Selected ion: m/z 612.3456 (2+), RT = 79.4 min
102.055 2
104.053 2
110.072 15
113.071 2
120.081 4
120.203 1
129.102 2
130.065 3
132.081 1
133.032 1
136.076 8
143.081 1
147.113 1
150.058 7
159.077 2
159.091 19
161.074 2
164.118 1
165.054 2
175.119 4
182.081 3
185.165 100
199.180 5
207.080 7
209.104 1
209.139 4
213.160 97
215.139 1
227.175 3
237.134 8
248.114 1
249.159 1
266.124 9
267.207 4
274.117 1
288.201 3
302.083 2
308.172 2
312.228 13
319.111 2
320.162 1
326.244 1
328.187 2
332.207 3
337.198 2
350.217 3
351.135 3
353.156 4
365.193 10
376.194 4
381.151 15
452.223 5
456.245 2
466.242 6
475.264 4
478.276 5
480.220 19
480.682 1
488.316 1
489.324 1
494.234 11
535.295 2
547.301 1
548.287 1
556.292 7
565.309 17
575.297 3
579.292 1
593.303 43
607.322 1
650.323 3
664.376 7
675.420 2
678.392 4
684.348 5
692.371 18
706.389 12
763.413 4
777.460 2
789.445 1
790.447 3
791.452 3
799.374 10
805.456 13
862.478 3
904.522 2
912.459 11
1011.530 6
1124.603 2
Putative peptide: VLVLDGAHVLGM (secure, 99%)
Calculated monoisotopic mass: 1222.6744 Da; Intensity explained: 55%; Cleavages seen: 10 of 11; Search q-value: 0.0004; Protein match: Nuclear RNA export factor 2 (nxf2, Q9VV73); Location: 486-497; Precursor neutral mass: 1222.677 Da; Specificity: one end was not made by the enzyme; Residues the ladder does not order: G6-A7
Peak identities:
104.05	M immonium
110.07	H immonium
150.06	y1
185.17	a2
207.08	y2
209.10	AH internal
209.14	HV-CO internal
213.16	b2
237.13	HV internal
266.12	GAH internal
308.17	AHV internal
312.23	b3
320.16	y3
326.24	LVL internal
328.19	VLD internal
350.22	HVL internal
365.19	GAHV internal
381.15	DGAH internal
556.29	y5
684.35	y7
777.46	a8
799.37	y8
805.46	b8
904.52	b9
912.46	y9
1011.53	y10
1124.60	y11

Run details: Taxonomy: Drosophila melanogaster. enzyme=trypsin. Mass spectrometer Q Exactive, fragmentation HCD.